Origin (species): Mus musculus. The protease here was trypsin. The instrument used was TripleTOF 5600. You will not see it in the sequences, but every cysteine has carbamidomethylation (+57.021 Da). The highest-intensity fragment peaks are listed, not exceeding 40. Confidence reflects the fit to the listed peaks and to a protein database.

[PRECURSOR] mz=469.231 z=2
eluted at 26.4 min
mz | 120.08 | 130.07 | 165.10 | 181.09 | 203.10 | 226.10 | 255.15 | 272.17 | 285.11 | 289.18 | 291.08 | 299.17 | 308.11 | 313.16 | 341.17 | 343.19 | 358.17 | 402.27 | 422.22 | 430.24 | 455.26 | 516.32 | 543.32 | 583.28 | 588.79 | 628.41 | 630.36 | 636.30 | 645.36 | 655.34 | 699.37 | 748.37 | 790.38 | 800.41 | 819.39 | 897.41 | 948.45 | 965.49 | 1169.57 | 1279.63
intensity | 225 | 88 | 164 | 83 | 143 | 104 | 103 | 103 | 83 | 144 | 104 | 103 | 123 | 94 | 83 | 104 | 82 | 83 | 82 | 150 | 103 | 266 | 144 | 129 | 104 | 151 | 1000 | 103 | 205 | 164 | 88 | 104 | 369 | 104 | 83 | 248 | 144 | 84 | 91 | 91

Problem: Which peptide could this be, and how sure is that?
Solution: FCSLSAPR (prob. 99%)

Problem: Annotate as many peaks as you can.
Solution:
m/z 120.08: Imm-F
m/z 272.17: y2
m/z 308.11: b2
m/z 430.24: y4
m/z 543.32: y5
m/z 630.36: y6
m/z 790.38: y7

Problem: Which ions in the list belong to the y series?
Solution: y2, y4, y5, y6 and y7.

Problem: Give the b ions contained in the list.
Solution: b2.